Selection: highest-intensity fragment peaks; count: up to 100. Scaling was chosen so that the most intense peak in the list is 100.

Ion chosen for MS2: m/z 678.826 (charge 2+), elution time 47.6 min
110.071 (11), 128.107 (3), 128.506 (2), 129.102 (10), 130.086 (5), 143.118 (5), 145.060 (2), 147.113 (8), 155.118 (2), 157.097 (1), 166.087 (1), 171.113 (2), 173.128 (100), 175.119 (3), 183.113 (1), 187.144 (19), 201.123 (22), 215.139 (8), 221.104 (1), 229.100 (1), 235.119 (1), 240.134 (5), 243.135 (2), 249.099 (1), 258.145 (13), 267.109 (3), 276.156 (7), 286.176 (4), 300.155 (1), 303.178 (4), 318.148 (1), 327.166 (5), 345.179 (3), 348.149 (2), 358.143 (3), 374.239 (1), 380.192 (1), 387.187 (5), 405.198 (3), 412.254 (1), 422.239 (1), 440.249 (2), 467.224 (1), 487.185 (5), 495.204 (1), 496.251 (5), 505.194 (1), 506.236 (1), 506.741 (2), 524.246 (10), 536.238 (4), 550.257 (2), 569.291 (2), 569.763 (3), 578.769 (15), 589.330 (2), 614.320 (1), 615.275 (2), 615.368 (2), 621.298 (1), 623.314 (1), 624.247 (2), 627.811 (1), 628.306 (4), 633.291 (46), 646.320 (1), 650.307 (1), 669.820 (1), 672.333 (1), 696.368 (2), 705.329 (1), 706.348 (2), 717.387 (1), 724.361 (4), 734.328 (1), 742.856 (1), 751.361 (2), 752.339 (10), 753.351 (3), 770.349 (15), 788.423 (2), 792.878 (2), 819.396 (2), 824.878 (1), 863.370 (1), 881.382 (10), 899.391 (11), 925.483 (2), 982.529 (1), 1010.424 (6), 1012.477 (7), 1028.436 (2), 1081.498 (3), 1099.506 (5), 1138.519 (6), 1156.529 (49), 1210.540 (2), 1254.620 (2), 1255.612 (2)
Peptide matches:
1. TVGSIEHPMEEK, probability 99%
Formula: C57H93N15O21S
Calculated mass: 1355.6391 Da
Bond coverage: 11 of 11
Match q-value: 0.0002
Source protein: Desulfoferrodoxin (GQ588_04810, A0A857DIH4)
Residues: 63-74
Taxon: Dehalobacter restrictus
Peptide ends: one end was not made by the enzyme
Residues the ladder does not order: none
Matched peaks:
  147.113 y1
  276.156 y2
  405.198 y3
  536.238 y4
  633.291 y5
  770.349 y6
  899.391 y7
  1012.477 y8
  506.741 y8^2
  1099.506 y9
  550.257 y9^2
  1156.529 y10
  578.769 y10^2
  628.306 y11^2
  201.123 b2
  258.145 b3
  345.179 b4
  724.361 b7
  1081.498 b10
  1210.540 b11
  129.102 y1-18
  130.086 y1-17
  387.187 y3-18
  615.275 y5-18
  752.339 y6-18
  881.382 y7-18
  1138.519 y10-18
  569.763 y10-18^2
  183.113 b2-18
  240.134 b3-18
  327.166 b4-18
  440.249 b5-18
  569.291 b6-18
  706.348 b7-18
  173.128 a2
  696.368 a7
  669.820 precursor-18^2
  145.060 internal-GS
  157.097 internal-VG
  215.139 internal-IE-28
  229.100 internal-PM
  235.119 internal-HP
  243.135 internal-IE
  249.099 internal-EH-18
  267.109 internal-EH
  358.143 internal-PME
  380.192 internal-IEH
  467.224 internal-SIEH
  487.185 internal-PMEE
  495.204 internal-EHPM
  110.071 imm(H)

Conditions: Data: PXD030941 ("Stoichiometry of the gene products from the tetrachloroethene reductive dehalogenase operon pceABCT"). Material from Dehalobacter restrictus was analysed. Protease for the digest: trypsin. The peptide ions were fragmented by HCD; the mass spectrometer was Orbitrap Exploris 480.